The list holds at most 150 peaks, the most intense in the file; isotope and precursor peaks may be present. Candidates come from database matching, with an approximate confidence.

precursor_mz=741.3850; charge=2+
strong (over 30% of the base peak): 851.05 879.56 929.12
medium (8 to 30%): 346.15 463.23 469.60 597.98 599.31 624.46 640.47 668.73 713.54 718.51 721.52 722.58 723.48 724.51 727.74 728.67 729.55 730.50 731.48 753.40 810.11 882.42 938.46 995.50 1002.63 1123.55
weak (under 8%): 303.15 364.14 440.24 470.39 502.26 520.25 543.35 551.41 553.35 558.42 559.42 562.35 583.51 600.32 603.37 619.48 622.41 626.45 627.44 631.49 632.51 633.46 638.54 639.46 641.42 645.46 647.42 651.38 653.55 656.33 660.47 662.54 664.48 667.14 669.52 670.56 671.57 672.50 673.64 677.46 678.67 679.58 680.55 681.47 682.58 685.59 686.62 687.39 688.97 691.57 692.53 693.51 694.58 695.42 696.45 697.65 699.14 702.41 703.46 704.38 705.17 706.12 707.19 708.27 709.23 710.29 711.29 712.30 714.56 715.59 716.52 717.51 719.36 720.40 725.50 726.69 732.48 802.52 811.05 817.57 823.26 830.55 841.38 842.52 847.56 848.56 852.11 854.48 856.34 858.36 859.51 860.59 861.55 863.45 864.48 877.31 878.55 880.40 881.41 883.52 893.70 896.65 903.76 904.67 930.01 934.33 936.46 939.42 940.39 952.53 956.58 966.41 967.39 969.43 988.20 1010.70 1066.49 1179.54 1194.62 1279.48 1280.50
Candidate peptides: {"STVAGALEEALHQR": "very strong, 99%"}
Mods: none | Chemical formula: C62H104N20O22 | Calculated monoisotopic mass: 1480.7634 Da | Precursor error: -5.4 ppm | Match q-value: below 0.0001 | Residues the ladder does not order: S1-V3, G5-A6, A10-L11, Q13-R14
Identified fragments: y2 303.15, y3 440.24, y11^2 597.98, y5 624.46, y6 753.40, b9 858.36, y7 882.42, y7+i 883.52, y8 995.50, y10 1123.55, b12 1179.54, y11 1194.62

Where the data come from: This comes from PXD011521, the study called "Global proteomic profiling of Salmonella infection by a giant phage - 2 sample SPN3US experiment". Proteins were proteolysed with trypsin. Spectra were acquired on LTQ Orbitrap Velos. Fragments were measured at unit resolution, so match them within 0.5 m/z.